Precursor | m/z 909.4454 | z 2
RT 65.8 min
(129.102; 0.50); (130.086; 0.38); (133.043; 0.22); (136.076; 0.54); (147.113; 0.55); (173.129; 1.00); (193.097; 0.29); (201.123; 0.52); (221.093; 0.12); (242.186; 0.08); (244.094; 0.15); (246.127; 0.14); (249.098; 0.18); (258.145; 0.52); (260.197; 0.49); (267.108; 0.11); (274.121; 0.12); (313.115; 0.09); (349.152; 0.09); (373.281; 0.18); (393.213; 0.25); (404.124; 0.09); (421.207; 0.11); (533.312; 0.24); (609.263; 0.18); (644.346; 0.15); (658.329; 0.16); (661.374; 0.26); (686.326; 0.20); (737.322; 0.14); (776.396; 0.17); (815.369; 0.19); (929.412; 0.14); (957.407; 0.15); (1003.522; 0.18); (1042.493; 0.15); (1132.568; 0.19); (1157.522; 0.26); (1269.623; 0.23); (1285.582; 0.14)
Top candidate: SLGYQHENLDQC[+57.0215]LLK
Reliability: very high, 99%
Modified residues: carbamidomethylation on C12
Chemical formula: C78H124N22O26S
Calculated mass: 1816.8778 Da
Cleavages seen: 13 of 14
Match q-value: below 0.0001
Taxon: Proteus mirabilis
Precursor neutral mass: 1816.876 Da
Identified fragments: 129.10 = y1-H2O | 130.09 = y1-NH3 | 133.04 = imm(C(cam)) | 136.08 = imm(Y) | 147.11 = y1 | 173.13 = a2 | 193.10 = GY-CO internal | 201.12 = b2 | 221.09 = GY internal | 242.19 = y2-H2O | 244.09 = EN internal | 246.13 = C[+57.0215]L-CO internal | 249.10 = HE-H2O internal | 258.15 = b3 | 260.20 = y2 | 267.11 = HE internal | 274.12 = C[+57.0215]L internal | 349.15 = GYQ internal | 373.28 = y3 | 393.21 = a4 | 404.12 = DQC[+57.0215] internal | 421.21 = b4 | 533.31 = y4 | 644.35 = y5-NH3 | 658.33 = a6 | 661.37 = y5 | 686.33 = b6 | 776.40 = y6 | 815.37 = b7 | 929.41 = b8 | 1003.52 = y8 | 1042.49 = b9 | 1132.57 = y9 | 1157.52 = b10 | 1269.62 = y10 | 1285.58 = b11

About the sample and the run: The study's record names Candida albicans and Proteus mirabilis HI4320. Sample conditions: strain: HI4320; medium: KBM cell culture medium; treatment: none (unconditioned medium); time: 5 h. Peptides were produced with trypsin as the protease. Instrument: Q Exactive HF.